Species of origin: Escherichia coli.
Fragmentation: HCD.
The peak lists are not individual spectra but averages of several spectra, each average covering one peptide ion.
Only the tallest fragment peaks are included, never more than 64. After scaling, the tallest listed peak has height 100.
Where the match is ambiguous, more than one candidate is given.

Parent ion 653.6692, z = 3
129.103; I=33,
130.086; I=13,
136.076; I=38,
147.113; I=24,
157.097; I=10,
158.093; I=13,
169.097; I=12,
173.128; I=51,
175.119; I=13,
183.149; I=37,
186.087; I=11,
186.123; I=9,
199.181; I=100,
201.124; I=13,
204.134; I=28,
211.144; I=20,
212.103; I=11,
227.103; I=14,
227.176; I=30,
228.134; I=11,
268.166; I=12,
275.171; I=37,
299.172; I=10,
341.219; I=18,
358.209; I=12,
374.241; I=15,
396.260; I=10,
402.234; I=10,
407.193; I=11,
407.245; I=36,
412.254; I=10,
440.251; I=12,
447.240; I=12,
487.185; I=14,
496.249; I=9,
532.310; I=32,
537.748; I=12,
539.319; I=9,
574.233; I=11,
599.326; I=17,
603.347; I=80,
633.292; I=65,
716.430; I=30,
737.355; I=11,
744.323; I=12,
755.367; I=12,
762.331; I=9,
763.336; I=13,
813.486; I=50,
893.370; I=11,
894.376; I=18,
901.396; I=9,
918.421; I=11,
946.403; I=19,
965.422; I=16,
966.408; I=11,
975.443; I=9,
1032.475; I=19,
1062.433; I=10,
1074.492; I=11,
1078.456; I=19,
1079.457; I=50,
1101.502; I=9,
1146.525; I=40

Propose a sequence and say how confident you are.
{"TVGTHGTTYGGNPLASAVAGK": 0.99}

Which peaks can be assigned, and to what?
603.35,y7
173.13,a2
813.49,y9
1146.53,b12
136.08,immonium Y
183.15,int PL-CO
275.17,y3
407.25,y9(2+)
129.10,y1-H2O
532.31,y6
716.43,y8
204.13,y2
147.11,y1
211.14,int PL
1032.48,b11
374.24,y4
201.12,b2
130.09,y1-NH3
755.37,b8
440.25,int PLASA
212.10,int NP
228.13,int VAG
918.42,b9
737.36,b8-H2O
157.10,int VG
299.17,int AVAG
496.25,b5
975.44,b10
539.32,int PLASAV
186.12,y2-H2O

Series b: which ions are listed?
b2, b5, b8, b9, b10, b11 and b12.

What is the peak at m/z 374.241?
m/z 374.241 corresponds to y4, i.e. the last 4 residues (VAGK), charge 1+.

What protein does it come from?
Succinylornithine transaminase (astC, P77581), residues 274 to 294.

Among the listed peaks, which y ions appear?
y1, y2, y3, y4, y6, y7, y8 and y9.